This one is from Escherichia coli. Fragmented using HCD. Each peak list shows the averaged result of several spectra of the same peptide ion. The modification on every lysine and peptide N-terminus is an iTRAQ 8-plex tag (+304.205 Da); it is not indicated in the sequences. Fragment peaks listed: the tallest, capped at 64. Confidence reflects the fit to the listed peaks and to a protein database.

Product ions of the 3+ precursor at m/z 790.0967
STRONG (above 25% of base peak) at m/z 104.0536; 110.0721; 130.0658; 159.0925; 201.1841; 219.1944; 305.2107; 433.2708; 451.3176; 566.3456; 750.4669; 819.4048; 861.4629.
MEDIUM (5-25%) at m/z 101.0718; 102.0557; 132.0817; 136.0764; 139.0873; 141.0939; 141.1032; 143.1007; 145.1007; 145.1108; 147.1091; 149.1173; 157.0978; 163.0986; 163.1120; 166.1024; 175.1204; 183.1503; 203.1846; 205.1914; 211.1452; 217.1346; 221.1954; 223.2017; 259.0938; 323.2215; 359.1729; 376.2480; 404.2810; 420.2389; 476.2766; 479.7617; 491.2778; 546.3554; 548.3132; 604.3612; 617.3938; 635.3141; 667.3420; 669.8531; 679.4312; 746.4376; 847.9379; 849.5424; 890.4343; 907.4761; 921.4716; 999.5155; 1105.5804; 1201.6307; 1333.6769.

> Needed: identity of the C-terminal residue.
The residue is lysine (K).

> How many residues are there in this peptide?
Residues: 15.

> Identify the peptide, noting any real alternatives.
QLAEDPFNNWVALN(+0.98)K
ID confidence: near certain, 99%

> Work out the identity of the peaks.
ion	m/z
imm(Q)	101.0718
imm(E)	102.0557
imm(W)	159.0925
whole tag	305.2107
internal-PFN	359.1729
b1	433.2708
y1	451.3176
b2	546.3554
y2	566.3456
b3	617.3938
y3	679.4312
b4	746.4376
y4	750.4669
y5	849.5424
b5	861.4629
b7	1105.5804
b8-H2O	1201.6307
b9	1333.6769

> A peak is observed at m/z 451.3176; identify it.
The signal at m/z 451.3176 is annotated y1: the last residue (K), charge 1+.

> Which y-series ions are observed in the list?
y1, y2, y3, y4 and y5.